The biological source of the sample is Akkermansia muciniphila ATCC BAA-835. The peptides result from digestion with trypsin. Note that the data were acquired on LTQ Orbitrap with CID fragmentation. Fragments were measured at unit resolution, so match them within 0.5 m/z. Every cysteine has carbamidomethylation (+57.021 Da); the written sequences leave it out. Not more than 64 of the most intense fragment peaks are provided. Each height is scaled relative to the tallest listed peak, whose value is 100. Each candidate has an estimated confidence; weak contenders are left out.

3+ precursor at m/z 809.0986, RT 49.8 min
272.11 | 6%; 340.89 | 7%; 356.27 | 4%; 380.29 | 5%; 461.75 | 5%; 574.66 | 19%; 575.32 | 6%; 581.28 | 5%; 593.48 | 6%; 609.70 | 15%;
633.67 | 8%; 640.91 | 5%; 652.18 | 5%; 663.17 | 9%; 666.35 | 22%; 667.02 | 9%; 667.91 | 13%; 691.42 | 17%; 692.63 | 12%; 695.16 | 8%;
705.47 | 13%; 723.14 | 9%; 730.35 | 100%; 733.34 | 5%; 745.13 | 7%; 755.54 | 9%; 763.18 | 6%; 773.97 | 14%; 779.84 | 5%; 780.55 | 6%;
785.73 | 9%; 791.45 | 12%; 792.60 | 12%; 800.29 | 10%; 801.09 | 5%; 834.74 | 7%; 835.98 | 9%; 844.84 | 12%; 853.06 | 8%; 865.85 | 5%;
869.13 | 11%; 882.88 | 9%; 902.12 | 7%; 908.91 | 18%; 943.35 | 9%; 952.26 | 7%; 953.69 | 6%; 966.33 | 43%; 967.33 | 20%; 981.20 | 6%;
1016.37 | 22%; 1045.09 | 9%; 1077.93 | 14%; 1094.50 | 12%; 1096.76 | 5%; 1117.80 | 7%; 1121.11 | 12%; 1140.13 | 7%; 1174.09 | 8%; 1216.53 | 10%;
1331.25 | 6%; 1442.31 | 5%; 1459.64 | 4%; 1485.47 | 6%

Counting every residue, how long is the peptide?
24 residues.

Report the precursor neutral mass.
With 1.00728 as the proton mass, (m/z − 1.00728) × 3 = 2424.274 Da.

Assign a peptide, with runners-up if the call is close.
AISPAGHVLMLGALQPFISGACSK 99%

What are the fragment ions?
b15^2 730.35; y9 966.33; b21^2 1016.37; b14^2 666.35; y9 iso1 967.33; b12^2 574.66; b18^2 908.91; b13^2 609.70; y21^2 1077.93; y22^2 1121.11; y10 1094.50; y8 869.13; y23^3 785.73; b23^2 1140.13; b3 272.11; b20^2 981.20; b22^2 1096.76; b8 733.34; b15 1459.64

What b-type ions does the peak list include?
b3, b8, b12, b13, b14, b15, b18, b20, b21, b22 and b23.

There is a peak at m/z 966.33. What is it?
The m/z 966.33 peak is y9, meaning the last 9 residues (PFISGACSK), charge 1+.